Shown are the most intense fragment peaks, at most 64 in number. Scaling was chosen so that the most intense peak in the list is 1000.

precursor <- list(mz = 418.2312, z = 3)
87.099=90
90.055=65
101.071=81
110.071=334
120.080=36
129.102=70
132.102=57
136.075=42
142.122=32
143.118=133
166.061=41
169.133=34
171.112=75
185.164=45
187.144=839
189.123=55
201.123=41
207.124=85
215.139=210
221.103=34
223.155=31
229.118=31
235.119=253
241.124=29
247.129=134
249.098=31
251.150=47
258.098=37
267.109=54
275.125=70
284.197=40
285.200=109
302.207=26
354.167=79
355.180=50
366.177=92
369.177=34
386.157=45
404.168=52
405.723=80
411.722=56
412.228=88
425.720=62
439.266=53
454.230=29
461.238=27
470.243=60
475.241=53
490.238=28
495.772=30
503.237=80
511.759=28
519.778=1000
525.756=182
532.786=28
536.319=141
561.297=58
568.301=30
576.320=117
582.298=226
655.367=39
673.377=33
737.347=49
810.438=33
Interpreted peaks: 110.071 is H immonium | 132.102 is y1 | 171.112 is y2-18 | 187.144 is a2 | 189.123 is y2 | 201.123 is internal VE-28 | 207.124 is internal HP-28 | 215.139 is b2 | 223.155 is internal HL-28 | 229.118 is internal VE | 235.119 is internal HP | 247.129 is internal HH-28 | 249.098 is internal EH-18 | 251.150 is internal HL | 267.109 is internal EH | 275.125 is internal HH | 284.197 is y3-18 | 302.207 is y3 | 366.177 is internal VEH | 386.157 is internal EHH-18 | 404.168 is internal EHH | 405.723 is y7^2 | 412.228 is p-18^3 | 439.266 is y4 | 461.238 is y8-18^2 | 470.243 is y8^2 | 503.237 is internal VEHH | 519.778 is y9^2 | 532.786 is b9^2 | 536.319 is y5 | 561.297 is b10^2 | 576.320 is y10^2 | 673.377 is y6 | 810.438 is y7
Likeliest peptide: TLVEHHPHLGL
Assignment confidence: 99%
Close rivals: nothing close
PTMs: none | Chemical formula: C57H89N17O15 | Monoisotopic mass: 1251.6724 Da | Cleavages seen: 10 of 10 | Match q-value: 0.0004 | Species: Homo sapiens | Observed mass: 1251.672 Da | Residues the ladder does not order: none

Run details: Source organism: Homo sapiens. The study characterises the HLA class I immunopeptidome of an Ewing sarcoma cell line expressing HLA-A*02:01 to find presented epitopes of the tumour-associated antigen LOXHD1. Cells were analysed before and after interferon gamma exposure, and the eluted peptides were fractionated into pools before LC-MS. The sample: run type: fraction series; strain: SK-N-MC expressing HLA-A*02:01; material: cells; health: Ewing sarcoma; treatment: interferon gamma; dose: 100 IU/mL; time: 24 h; extract: HLA class I peptides (bb7.2 immunoprecipitation); fraction: 10. Protease: none. Recorded with HCD fragmentation (instrument: Orbitrap Fusion).